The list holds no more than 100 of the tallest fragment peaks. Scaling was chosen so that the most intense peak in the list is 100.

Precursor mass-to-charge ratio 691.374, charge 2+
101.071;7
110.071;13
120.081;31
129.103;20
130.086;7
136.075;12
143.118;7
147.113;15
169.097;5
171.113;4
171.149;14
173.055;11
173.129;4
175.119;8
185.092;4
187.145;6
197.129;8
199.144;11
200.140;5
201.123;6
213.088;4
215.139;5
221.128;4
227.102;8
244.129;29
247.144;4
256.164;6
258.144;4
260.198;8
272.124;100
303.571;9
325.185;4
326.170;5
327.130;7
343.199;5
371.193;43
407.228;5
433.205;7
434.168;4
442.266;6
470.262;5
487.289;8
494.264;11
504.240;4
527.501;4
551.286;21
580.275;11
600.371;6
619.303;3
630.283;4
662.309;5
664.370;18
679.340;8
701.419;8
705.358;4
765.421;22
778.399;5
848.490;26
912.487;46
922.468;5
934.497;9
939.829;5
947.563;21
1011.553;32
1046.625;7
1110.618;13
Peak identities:
147.11,y1 +K
260.20,y2 +I
407.23,y3 +M[Oxidation]
494.26,y4 +S
551.29,y5 +G
664.37,y6 +L
765.42,y7 +T
912.49,y8 +F
1011.55,y9 +V
1110.62,y10 +V
173.06,b2 +DG
272.12,b3 +V
371.19,b4 +V
470.26,b5 +V
129.10,y1-H2O
130.09,y1-NH3
487.29,y5-CH4SO
600.37,y6-CH4SO
701.42,y7-CH4SO
848.49,y8-CH4SO
947.56,y9-CH4SO
1046.63,y10-CH4SO
244.13,a3
343.20,a4
442.27,a5
143.12,internal LG-CO
171.11,internal LG
171.15,internal VV-CO
187.15,internal TL-CO
197.13,internal TL-H2O
199.14,internal VV
215.14,internal TL
247.14,internal VF
256.16,internal GVV
258.14,internal LGS
120.08,immonium F
Call: DGVVVFTLGSM[Oxidation]IK, probability 0.99
Molecular formula: C62H104N14O19S
Theoretical neutral mass: 1380.7323 Da
Explained intensity: 77%
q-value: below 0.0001
Protein: UDP-glucuronosyltransferase (MGC152010, A0A3Q1MKS1)
Location: 302-314
Taxon: Bos taurus
Neutral mass: 1380.733 Da
Residues whose order the peaks leave open: D1-G2

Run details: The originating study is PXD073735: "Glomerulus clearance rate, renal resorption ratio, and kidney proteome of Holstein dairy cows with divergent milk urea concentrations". Species: Bos taurus. Recorded for this sample: strain: German Holstein; material: kidney cortex and medulla; medium: total mixed ration, 15% crude protein. Proteins were cut into peptides with trypsin. Data acquired on Q Exactive HF.